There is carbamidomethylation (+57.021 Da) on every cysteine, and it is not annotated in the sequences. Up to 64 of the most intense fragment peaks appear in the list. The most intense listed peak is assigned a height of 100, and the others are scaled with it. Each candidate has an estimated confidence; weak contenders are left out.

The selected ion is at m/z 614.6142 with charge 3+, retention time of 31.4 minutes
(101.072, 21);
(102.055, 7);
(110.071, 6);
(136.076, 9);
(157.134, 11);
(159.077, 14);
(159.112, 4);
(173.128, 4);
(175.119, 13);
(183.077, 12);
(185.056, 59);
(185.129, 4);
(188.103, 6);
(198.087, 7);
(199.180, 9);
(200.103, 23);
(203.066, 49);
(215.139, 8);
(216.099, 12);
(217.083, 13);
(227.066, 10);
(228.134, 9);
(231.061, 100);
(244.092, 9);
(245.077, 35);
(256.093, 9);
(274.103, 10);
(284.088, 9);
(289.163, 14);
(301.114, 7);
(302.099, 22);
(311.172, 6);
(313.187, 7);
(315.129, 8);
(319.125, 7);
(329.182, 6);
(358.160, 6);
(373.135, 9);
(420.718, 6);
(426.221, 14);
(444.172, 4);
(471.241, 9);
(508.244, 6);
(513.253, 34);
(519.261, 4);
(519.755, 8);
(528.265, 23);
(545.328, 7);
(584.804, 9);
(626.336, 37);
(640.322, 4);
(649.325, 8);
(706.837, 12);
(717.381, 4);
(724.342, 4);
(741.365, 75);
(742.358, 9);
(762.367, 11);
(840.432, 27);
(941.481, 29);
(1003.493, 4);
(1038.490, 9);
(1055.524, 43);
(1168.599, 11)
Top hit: DDAQDEINTVDLSHNR (0.99)
Mods: none; Elemental formula: C73H116N24O32; Calculated monoisotopic mass: 1840.8187 Da; Intensity explained: 79%; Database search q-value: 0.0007; Taxon: Oryza sativa; Residues the ladder does not order: none
Fragment matches:
y1 +R	175.119
y2 +N	289.163
y3 +H	426.221
y4 +S	513.253
y5 +L	626.336
y6 +D	741.365
y7 +V	840.432
y7²⁺	420.718
y8 +T	941.481
y8²⁺	471.241
y9 +N	1055.524
y9²⁺	528.265
y10 +I	1168.599
y10²⁺	584.804
y11²⁺ +E	649.325
y12²⁺ +D	706.837
b2 +DD	231.061
b3 +A	302.099
y6-NH3	724.342
y9-NH3	1038.490
y9-H2O²⁺	519.261
y9-NH3²⁺	519.755
y11-H2O²⁺	640.322
b3-H2O	284.088
a2	203.066
a3	274.103
internal NT-CO	188.103
internal NT-H2O	198.087
internal AQ	200.103
internal NT	216.099
internal DE-CO	217.083
internal DE-H2O	227.066
internal IN	228.134
internal QD	244.092
internal DE	245.077
internal INT-H2O	311.172
internal DAQ	315.129
internal INT	329.182
internal DEI	358.160
internal QDE	373.135
internal AQDE	444.172
Q immonium	101.072
E immonium	102.055
H immonium	110.071

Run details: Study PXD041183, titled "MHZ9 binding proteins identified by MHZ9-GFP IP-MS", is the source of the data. The specimen is from Oryza sativa. Conditions of this sample: material: etiolated seedlings; treatment: ethylene; dose: 10 μL/L; time: 8 h ethylene, 2-day-old seedlings; extract: GFP-Trap immunoprecipitation. Digestion of the proteins employed trypsin. These spectra were measured on Q Exactive.